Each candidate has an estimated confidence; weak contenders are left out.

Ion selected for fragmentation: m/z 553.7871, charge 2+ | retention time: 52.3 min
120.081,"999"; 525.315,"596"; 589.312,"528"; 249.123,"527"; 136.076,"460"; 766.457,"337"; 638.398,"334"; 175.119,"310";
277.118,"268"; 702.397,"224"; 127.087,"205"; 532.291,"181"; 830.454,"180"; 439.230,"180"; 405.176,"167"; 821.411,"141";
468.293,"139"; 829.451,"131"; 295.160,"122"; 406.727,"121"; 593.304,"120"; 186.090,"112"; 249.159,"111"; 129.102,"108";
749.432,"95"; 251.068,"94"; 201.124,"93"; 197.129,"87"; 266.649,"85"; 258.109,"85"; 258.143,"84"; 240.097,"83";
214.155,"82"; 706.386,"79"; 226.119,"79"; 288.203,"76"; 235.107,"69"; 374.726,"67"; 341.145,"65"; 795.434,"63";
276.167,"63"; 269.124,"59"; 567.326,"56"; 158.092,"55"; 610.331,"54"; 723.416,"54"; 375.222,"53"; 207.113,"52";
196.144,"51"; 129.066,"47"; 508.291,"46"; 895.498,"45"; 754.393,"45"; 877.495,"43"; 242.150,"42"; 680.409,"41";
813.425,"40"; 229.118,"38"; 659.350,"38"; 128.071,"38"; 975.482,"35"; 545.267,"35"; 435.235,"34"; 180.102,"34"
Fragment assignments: 175.12 [y(1)], 288.20 [y(2)], 435.24 [y(3)], 532.29 [y(4)], 266.65 [y(4)^2+], 589.31 [y(5)], 295.16 [y(5)^2+], 702.40 [y(6)], 830.45 [y(7)], 277.12 [b(2)], 405.18 [b(3)], 158.09 [y(1)-17], 468.29 [y(4)-64], 525.32 [y(5)-64], 638.40 [y(6)-64], 766.46 [y(7)-64], 813.43 [y(7)-17], 895.50 [y(8)-64], 249.12 [a(2)], 214.16 [int. QL-28], 240.10 [int. EQ-18], 242.15 [int. QL], 258.11 [int. EQ], 120.08 [F immonium]
Best match: FEQLGPM(ox)LR (confidence 0.99)
Precursor mass error: +0.6 ppm

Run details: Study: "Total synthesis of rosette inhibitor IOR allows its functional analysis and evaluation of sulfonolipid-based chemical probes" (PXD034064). Proteins were cut into peptides with trypsin.